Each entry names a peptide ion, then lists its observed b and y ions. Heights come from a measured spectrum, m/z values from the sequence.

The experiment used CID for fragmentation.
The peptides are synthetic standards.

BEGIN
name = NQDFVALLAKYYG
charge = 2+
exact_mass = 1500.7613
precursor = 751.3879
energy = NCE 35
m/z (Th),int,Annotation
239.103,164,y2
243.109,55,b2
358.136,41,b3
402.166,150,y3
505.204,55,b4
530.261,452,y4
550.809,137,b10^2+
572.824,27,y10^2+
601.298,506,y5
604.273,137,b5
630.337,41,y11^2+
632.340,520,b11^2+
675.310,137,b6
694.366,55,y12^2+
713.872,958,b12^2+
714.382,944,y6
788.394,192,b7
827.466,205,y7
898.503,274,y8
901.478,397,b8
972.515,438,b9
997.572,137,y9
1100.610,315,b10
1144.640,41,y10
1259.667,123,y11
1263.673,999,b11
END

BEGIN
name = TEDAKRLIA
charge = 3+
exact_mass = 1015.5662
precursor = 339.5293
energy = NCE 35
m/z (Th),int,Annotation
203.139,130,y2
231.098,150,b2
300.713,110,y5^2+
316.223,20,y3
346.124,130,b3
393.745,999,y7^2+
458.267,779,y8^2+
464.267,70,b8^2+
472.324,60,y4
END

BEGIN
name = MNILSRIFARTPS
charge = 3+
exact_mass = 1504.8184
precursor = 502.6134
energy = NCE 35
m/z (Th),int,Annotation
203.103,50,y2
246.091,180,b2
339.682,30,y6^2+
358.200,40,b6^2+
359.175,100,b3
396.224,10,y7^2+
414.742,90,b7^2+
460.251,50,y4
472.259,300,b4
474.275,509,y8^2+
488.276,100,b8^2+
517.791,260,y9^2+
531.289,90,y5
574.333,500,y10^2+
630.875,999,y11^2+
652.369,40,b11^2+
678.357,90,y6
687.896,310,y12^2+
700.895,30,b12^2+
715.392,40,b6
791.441,20,y7
828.476,10,b7
END

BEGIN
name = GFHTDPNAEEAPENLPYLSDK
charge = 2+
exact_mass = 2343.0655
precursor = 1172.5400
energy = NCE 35
m/z (Th),int,Annotation
342.156,40,b3
349.172,30,y3
443.204,50,b4
462.256,70,y4
558.231,639,b5
585.247,20,b11^2+
588.301,10,y10^2+
623.819,20,y11^2+
625.319,40,y5
655.283,20,b6
698.294,10,b13^2+
722.372,999,y6
752.862,20,y13^2+
769.326,60,b7
811.858,40,b15^2+
835.456,190,y7
840.363,120,b8
860.384,30,b16^2+
893.928,100,y16^2+
941.916,70,b17^2+
949.499,190,y8
951.442,80,y17^2+
969.406,250,b9
998.458,80,b18^2+
1001.966,60,y18^2+
1041.974,50,b19^2+
1070.495,629,y19^2+
1078.542,60,y9
1098.449,460,b10
1099.487,400,b20^2+
1144.029,50,y20^2+
1175.594,80,y10
1246.631,460,y11
1266.539,20,b12
1375.674,220,y12
1395.581,140,b13
1504.717,200,y13
1509.624,120,b14
1575.754,80,y14
1622.708,609,b15
1689.797,20,y15
1719.761,10,b16
1786.849,919,y16
1882.824,60,b17
1901.876,120,y17
1995.908,60,b18
END

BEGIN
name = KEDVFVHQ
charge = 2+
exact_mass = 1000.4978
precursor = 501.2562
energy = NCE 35
m/z (Th),int,Annotation
147.076,42,y1
258.145,208,b2
265.640,83,y4^2+
284.135,319,y2
315.174,111,y5^2+
359.692,42,b6^2+
372.687,69,y6^2+
373.172,166,b3
383.204,153,y3
428.222,444,b7^2+
437.209,583,y7^2+
472.240,278,b4
530.272,236,y4
619.309,97,b5
629.341,749,y5
718.377,416,b6
744.367,361,y6
855.436,666,b7
873.410,999,y7
END

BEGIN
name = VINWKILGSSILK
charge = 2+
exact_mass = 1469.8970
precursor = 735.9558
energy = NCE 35
m/z (Th),int,Annotation
213.160,20,b2
260.197,82,y2
327.203,285,b3
373.281,41,y3
434.276,82,b7^2+
460.313,102,y4
462.787,82,b8^2+
479.818,41,y9^2+
506.303,20,b9^2+
513.282,224,b4
547.345,163,y5
549.819,41,b10^2+
572.858,122,y10^2+
604.366,754,y6
606.361,102,b11^2+
629.880,591,y11^2+
641.377,163,b5
662.903,102,b12^2+
686.422,285,y12^2+
717.451,877,y7
754.461,326,b6
830.535,999,y8
867.545,367,b7
924.567,61,b8
958.630,550,y9
1011.599,61,b9
1098.631,102,b10
1144.709,245,y10
1211.715,122,b11
1258.752,204,y11
1324.799,143,b12
END

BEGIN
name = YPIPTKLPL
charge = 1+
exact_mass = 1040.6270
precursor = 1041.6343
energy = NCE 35
m/z (Th),int,Annotation
374.207,54,b3
470.334,73,y4
471.260,54,b4
571.381,54,y5
572.308,109,b5
668.434,490,y6
700.403,400,b6
781.518,91,y7
813.487,999,b7
910.540,127,b8
END

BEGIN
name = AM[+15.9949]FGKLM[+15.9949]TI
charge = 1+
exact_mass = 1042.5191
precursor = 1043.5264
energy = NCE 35
m/z (Th),int,Annotation
366.148,57,b3
380.185,34,y3
423.170,136,b4
493.269,34,y4
551.265,329,b5
621.364,170,y5
664.349,999,b6
678.385,363,y6
811.384,670,b7
825.454,942,y7
912.432,647,b8
972.489,45,y8
END

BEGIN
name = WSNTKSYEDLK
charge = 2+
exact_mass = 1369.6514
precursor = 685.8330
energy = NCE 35
m/z (Th),int,Annotation
260.197,500,y2
274.119,30,b2
375.224,110,y3
388.162,20,b3
489.209,70,b4
492.256,20,y8^2+
504.266,50,y4
549.277,190,y9^2+
556.238,30,b9^2+
592.793,240,y10^2+
612.780,20,b10^2+
617.304,80,b5
667.330,160,y5
704.336,30,b6
754.362,410,y6
867.400,30,b7
882.457,150,y7
983.504,130,y8
996.442,140,b8
1097.547,130,y9
1111.469,999,b9
1184.579,40,y10
1224.553,170,b10
END

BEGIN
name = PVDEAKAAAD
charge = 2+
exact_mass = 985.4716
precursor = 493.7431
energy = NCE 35
m/z (Th),int,Annotation
197.128,170,b2
205.082,60,y2
312.155,100,b3
347.156,40,y4
356.187,30,b7^2+
391.706,50,b8^2+
395.682,10,y8^2+
427.224,170,b9^2+
441.198,90,b4
475.251,80,y5
512.235,90,b5
546.288,150,y6
640.330,50,b6
675.331,120,y7
711.367,70,b7
782.404,120,b8
790.358,999,y8
853.441,80,b9
889.426,100,y9
END